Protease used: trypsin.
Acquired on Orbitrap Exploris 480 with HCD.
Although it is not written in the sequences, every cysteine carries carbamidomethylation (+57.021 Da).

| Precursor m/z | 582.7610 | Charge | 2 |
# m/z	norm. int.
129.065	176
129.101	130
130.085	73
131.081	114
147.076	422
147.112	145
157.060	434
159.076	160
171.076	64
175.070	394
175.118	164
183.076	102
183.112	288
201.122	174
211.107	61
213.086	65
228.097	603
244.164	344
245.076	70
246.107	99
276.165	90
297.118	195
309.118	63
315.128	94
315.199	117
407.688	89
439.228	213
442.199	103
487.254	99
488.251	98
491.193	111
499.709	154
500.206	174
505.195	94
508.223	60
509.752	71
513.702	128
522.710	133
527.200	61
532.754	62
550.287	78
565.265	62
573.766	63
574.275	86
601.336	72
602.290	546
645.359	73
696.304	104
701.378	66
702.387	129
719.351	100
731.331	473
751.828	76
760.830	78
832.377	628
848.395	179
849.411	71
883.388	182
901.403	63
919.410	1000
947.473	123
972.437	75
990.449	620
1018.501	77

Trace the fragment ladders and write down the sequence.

The precursor has m/z 582.7610 and charge 2+, which gives a neutral mass of 1163.507 Da.

For the y series, read from the C-terminus and start from water plus a proton (19.018):
y1 175.118: +156.100 = R
y2 276.165: +101.047 = T
y3 439.228: +163.063 = Y
y4 602.290: +163.062 = Y
y5 731.331: +129.041 = E
y6 832.377: +101.046 = T
y7 919.410: +87.033 = S
y8 990.449: +71.039 = A
Final y -> MH+: 174.07 = perhaps S + S

b-ion series, N-terminus onward, starting at 1.007 (a proton):
b2 175.070: +174.063 = perhaps S + S
b3 246.107: +71.037 = A

Partial sequence: <gap 174.063>ASTEYYTR.

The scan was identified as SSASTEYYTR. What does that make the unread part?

174.063: SS, 174.064 by calculation
The peptide's calculated mass is 1163.509 Da.

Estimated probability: 99%
Ions assigned: 131.081 -> int(SA-CO); 147.076 -> a(2); 157.060 -> b(2)-H2O; 159.076 -> int(SA); 175.070 -> b(2); 175.118 -> y(1); 228.097 -> b(3)-H2O; 246.107 -> b(3); 276.165 -> y(2); 315.128 -> b(4)-H2O; 407.688 -> y(6)-H2O++; 439.228 -> y(3); 602.290 -> y(4); 731.331 -> y(5); 832.377 -> y(6); 901.403 -> y(7)-H2O; 919.410 -> y(7); 972.437 -> y(8)-H2O; 990.449 -> y(8)